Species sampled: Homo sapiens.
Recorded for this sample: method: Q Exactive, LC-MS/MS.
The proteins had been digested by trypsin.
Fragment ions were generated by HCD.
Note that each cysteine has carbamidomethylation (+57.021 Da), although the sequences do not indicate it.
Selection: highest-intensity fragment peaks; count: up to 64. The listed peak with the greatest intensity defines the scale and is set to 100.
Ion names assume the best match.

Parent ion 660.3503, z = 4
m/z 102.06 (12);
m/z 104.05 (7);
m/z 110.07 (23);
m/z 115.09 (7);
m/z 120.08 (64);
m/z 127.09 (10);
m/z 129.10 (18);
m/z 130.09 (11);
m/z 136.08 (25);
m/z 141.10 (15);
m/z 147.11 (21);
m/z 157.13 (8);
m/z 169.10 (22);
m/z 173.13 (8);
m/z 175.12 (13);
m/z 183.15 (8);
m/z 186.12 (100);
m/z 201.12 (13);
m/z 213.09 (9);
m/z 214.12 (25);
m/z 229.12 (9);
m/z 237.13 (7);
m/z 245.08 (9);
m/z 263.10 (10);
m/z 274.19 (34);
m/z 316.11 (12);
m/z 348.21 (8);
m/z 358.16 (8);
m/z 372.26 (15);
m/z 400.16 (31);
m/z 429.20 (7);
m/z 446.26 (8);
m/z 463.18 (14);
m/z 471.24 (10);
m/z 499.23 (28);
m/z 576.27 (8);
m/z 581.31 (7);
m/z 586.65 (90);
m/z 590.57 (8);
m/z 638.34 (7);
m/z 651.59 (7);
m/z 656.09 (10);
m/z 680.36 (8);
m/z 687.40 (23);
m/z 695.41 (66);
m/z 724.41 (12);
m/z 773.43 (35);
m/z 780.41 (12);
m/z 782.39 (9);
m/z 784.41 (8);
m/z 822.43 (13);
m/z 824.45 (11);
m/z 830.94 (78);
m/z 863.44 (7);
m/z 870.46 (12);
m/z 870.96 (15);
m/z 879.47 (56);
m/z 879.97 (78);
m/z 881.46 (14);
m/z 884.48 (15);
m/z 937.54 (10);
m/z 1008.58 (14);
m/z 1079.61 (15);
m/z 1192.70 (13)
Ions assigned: y1 +R = 175.12, y2 +V = 274.19, y11++ = 687.40, y13++ +GD = 773.43, y14++ +N(+0.98) = 830.94, y15++ +P = 879.47, y15+++ = 586.65, b2 +FD = 263.10, b3 +H = 400.16, b4 +V = 499.23, b7 +PLA = 780.41, b8 +T = 881.46, y14-NH3++ = 822.43, y15-H2O++ = 870.46, y15-NH3++ = 870.96, b8-H2O = 863.44, a4 = 471.24, prec-NH3++++ = 656.09, int. DL-CO = 201.12, int. PN(+0.98) = 213.09, int. DL = 229.12, int. HV = 237.13, immonium E = 102.06, immonium H = 110.07, immonium F = 120.08, y15++ M+1 = 879.97
Best match: FDHVPLATPN(+0.98)GDVLIRDLNFEVR
Assignment confidence: confident, 99%
Modified residues: deamidation on N10 | Molecular formula: C119H184N32O36 | Monoisotopic mass: 2637.3551 Da | Precursor error: +6.4 ppm | Share of listed intensity explained: 55% | From protein: ATP-binding cassette sub-family D member 3 (ABCD3, P28288) | Organism: Homo sapiens